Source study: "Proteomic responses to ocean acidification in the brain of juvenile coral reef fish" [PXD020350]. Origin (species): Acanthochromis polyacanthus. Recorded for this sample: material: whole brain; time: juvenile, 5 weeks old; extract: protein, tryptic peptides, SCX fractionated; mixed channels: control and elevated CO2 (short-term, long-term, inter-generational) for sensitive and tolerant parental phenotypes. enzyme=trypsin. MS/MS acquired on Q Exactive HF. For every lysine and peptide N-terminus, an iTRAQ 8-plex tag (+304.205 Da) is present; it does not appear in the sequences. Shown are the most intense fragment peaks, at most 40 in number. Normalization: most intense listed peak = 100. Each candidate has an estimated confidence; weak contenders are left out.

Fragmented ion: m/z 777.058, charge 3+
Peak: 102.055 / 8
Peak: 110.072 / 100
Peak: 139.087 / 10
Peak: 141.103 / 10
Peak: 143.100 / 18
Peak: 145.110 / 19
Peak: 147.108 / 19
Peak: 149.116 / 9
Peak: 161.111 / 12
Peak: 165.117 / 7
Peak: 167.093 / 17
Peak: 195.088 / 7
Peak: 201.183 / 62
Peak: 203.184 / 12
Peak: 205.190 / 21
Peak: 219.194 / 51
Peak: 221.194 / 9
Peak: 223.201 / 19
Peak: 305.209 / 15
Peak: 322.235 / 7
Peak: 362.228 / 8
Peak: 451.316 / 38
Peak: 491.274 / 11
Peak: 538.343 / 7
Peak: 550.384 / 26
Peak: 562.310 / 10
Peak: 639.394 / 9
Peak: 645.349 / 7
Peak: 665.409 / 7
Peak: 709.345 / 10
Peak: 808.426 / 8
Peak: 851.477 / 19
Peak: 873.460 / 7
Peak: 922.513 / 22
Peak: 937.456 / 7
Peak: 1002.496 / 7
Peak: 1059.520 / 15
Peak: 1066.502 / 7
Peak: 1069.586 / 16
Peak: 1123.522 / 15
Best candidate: GEAM[Oxidation]VEEGHFAGEDVK
Estimated confidence: confident, 99%
Monoisotopic mass: 2328.1517 Da
Bonds covered: 14 of 15
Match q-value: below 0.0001
Assignments:
m/z 110.072: imm. H
m/z 451.316: y1
m/z 550.384: y2
m/z 922.513: y6
m/z 851.477: y5
m/z 167.093: int(GH-CO)
m/z 1069.586: y7
m/z 1123.522: b8
m/z 1059.520: b8-CH4SO
m/z 305.209: intact tag
m/z 491.274: b2
m/z 562.310: b3
m/z 709.345: b4
m/z 102.055: imm. E
m/z 362.228: b1
m/z 808.426: b5
m/z 645.349: b4-CH4SO
m/z 1066.502: b7
m/z 873.460: b6-CH4SO
m/z 195.088: int(GH)
m/z 937.456: b6
m/z 1002.496: b7-CH4SO
m/z 665.409: y3